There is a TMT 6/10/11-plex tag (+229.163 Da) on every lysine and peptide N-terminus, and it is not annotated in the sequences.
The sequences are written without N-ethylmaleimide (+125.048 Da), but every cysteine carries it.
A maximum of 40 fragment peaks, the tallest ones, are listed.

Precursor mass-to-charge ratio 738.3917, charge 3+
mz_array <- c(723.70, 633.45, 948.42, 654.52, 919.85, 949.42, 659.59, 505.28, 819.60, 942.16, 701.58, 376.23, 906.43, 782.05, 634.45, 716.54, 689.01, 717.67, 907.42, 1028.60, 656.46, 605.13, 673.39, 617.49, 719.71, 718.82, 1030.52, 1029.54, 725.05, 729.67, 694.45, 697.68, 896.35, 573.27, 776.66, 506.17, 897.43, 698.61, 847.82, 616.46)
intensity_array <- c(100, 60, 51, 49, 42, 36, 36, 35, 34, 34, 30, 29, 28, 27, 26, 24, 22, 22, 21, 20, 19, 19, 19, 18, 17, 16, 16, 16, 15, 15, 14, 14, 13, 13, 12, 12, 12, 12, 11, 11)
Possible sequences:
- EDVDFLPYVSWQEK - 99%
Modified residues: only the fixed ones
Molecular formula: C98[13C]8H155N19[15N]2O30
Cleavages seen: 6 of 13
Protein: Protein mono-ADP-ribosyltransferase PARP4 (Parp4, E9PYK3)
Species: Mus musculus
Marked peaks:
  376.23 y1
  505.28 y2
  506.17 y2 13C
  573.27 b3
  633.45 y8 2+ or y3
  654.52 b9 2+
  689.01 b10-H2O 2+
  697.68 b10 2+
  782.05 b11-H2O 2+
  819.60 y4
  906.43 y5
  919.85 b13 2+
  948.42 b6
  949.42 b6 13C

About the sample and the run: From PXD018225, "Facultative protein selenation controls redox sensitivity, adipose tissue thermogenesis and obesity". Sample: Mus musculus. For digestion, trypsin was used. Instrument used: LTQ Orbitrap Velos. Fragmentation used: CID. Expect fragment mass errors of up to 0.5 m/z.